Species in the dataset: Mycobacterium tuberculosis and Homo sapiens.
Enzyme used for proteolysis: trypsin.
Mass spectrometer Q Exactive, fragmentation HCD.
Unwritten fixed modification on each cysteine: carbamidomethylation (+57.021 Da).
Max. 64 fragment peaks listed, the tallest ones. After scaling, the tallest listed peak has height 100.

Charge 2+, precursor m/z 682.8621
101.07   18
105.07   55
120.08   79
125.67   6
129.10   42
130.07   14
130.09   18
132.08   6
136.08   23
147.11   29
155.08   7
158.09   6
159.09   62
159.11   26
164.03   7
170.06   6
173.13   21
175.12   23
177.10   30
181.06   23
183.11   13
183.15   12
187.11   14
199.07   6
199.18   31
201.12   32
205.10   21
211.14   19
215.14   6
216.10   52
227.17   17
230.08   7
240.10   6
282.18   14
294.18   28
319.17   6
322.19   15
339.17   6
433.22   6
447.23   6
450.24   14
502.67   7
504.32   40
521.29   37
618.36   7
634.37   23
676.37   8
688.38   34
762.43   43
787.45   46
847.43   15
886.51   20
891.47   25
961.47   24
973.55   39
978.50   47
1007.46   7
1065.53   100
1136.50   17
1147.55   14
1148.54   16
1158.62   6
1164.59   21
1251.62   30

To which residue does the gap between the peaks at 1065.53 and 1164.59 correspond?
Gap of 99.06 observed, consistent with residue mass 99.07 for valine (V).

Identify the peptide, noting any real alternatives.
ISVSSEQLAQFR (confidence 0.99)

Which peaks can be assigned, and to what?
101.07  Q immonium
120.08  F immonium
158.09  y1-NH3
173.13  a2
175.12  y1
183.11  b2-H2O
201.12  b2
282.18  b3-H2O
322.19  y2
433.22  y3-NH3
450.24  y3
521.29  y4
634.37  y5
762.43  y6
891.47  y7
961.47  y8-NH3
978.50  y8
1065.53  y9
1164.59  y10
1251.62  y11